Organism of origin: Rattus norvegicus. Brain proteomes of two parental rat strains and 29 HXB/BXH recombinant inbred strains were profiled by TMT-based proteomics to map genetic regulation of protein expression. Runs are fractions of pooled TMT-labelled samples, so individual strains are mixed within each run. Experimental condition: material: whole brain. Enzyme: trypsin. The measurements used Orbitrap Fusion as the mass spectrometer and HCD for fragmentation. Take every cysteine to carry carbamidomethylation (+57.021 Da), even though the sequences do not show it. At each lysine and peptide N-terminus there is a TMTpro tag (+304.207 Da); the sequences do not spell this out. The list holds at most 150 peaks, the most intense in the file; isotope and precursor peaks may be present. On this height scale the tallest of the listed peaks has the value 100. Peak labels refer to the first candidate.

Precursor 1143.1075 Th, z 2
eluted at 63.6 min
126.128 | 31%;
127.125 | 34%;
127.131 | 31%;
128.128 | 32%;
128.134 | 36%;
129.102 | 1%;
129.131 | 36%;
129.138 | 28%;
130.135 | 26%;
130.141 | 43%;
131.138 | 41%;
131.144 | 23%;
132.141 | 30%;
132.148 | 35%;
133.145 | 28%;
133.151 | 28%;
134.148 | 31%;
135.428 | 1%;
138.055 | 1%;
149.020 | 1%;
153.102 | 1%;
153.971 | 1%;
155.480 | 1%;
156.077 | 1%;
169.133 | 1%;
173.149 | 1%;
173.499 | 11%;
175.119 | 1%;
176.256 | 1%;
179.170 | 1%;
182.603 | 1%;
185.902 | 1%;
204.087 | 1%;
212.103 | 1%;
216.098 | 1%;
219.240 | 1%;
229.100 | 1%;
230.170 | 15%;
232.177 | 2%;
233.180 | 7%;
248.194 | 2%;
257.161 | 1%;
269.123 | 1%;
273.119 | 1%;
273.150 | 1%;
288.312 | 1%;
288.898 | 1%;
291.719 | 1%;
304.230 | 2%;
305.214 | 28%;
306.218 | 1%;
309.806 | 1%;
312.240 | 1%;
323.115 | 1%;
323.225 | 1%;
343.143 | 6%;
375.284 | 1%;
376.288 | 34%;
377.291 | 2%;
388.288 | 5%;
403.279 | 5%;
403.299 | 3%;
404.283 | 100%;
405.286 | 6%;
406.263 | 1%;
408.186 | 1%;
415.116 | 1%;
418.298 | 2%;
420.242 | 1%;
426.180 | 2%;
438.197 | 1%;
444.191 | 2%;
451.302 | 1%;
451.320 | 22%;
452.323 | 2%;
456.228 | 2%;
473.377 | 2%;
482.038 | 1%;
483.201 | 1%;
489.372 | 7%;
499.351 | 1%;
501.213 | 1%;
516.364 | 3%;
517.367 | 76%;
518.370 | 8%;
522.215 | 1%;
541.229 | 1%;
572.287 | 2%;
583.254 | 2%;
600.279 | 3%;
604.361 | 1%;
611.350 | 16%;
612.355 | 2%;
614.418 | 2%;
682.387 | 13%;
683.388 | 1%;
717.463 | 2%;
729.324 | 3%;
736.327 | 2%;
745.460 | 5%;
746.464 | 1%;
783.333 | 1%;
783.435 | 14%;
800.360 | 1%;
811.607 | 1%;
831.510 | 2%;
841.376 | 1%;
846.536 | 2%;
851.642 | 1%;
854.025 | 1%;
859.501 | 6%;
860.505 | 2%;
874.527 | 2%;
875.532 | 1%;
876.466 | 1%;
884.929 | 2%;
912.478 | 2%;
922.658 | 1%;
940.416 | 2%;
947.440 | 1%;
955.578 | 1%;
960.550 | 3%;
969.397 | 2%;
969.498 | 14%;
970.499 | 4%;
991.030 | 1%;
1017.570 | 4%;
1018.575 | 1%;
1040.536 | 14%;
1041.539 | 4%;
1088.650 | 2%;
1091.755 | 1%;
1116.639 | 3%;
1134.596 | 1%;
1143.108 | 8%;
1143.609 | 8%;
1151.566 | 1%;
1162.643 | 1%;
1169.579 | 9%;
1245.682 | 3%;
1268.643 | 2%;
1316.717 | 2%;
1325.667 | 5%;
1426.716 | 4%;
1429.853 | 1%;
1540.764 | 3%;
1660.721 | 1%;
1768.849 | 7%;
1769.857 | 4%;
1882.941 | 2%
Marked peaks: y1 +K 451.320, y2 +C 611.350, y3 +A 682.387, y4 +T 783.435, y5 +E 912.478, y6 +G 969.498, y7 +A 1040.536, y8 +E 1169.579, y9 +V 1268.643, y10 +G 1325.667, y11 +T 1426.716, y12 +N 1540.764, y14 +PM 1768.849, y14 2+ 884.929, b1 +V 404.283, b2 +L 517.367, b3 +P 614.418, b4 +M 745.460, b5 +N 859.501, b6 +T 960.550, b7 +G 1017.570, b8 +V 1116.639, b9 +E 1245.682, b10 +A 1316.717, y8-H2O 1151.566, b2-H2O 499.351, a1 376.288, a2 489.372, a4 717.463, a5 831.510, a8 1088.650, p-NH3 2+ 1134.596, p 2+ 1143.108, int. NT 216.098, int. PM 229.100, int. NTG 273.119, int. PMN 343.143, int. PMNT 444.191, int. LPMN 456.228, int. PMNTG 501.213, int. PMNTGV 600.279, cleaved tag 305.214, tag reporter 126.128, tag reporter 127.125, tag reporter 127.131, tag reporter 128.128, tag reporter 128.134, tag reporter 129.131, tag reporter 129.138, tag reporter 130.135, tag reporter 130.141, tag reporter 131.138, tag reporter 131.144, tag reporter 132.141, tag reporter 132.148, tag reporter 133.145, tag reporter 133.151, tag reporter 134.148, cleaved tag 13C 306.218, a1 13C 377.291, b1 13C 405.286, y1 13C 452.323, b2 13C 518.370, y2 13C 612.355, y3 13C 683.388, b4 13C 746.464, b5 13C 860.505, y6 13C 970.499, b7 13C 1018.575, y7 13C 1041.539, p 2+ 13C 1143.609, y14 13C 1769.857
Candidates, best first:
- VLPMNTGVEAGETACK, 0.99
Molecular formula: C85[13C]14H167N21[15N]4O31S2; Calculated monoisotopic mass: 2284.2052 Da; Bonds covered: 15 of 15; Measured neutral mass: 2284.200 Da